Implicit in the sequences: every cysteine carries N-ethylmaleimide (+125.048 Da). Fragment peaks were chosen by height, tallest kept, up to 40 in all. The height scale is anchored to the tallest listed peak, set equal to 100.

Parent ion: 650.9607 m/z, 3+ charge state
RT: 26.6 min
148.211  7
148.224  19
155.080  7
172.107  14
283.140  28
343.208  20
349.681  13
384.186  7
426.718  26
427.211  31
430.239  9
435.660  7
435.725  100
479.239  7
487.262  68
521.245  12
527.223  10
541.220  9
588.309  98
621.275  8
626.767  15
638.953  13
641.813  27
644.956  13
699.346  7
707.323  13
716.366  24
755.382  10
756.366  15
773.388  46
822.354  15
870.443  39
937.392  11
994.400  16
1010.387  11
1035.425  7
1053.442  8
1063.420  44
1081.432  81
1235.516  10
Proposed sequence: APNTHWDDGSPGQTGSPAR (high, 99%)
PTMs: none | Chemical formula: C81H119N27O30 | Calculated monoisotopic mass: 1949.8616 Da | Error: -0.7 ppm | Bonds covered: 13 of 18 | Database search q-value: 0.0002
Interpreted peaks:
155.080 internal PG
172.107 y3++
283.140 b3
343.208 y3
349.681 y7-H2O++
384.186 b4
426.718 y9-H2O++
427.211 y9-NH3++
430.239 y4
435.725 y9++
479.239 y10++
487.262 y5
521.245 b5
541.220 b10++
588.309 y6
644.956 p-H2O+++
699.346 y7-NH3
707.323 b6
716.366 y7
755.382 y8-H2O
756.366 y8-NH3
773.388 y8
822.354 b7
870.443 y9
994.400 b9
1053.442 a10
1063.420 b10-H2O
1081.432 b10
1235.516 b12

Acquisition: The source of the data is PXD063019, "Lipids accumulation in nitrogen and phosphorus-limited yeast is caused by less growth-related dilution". Organisms in this study: Yarrowia lipolytica and Rhodotorula toruloides. The digest was prepared with trypsin. Note that fragmentation was by HCD.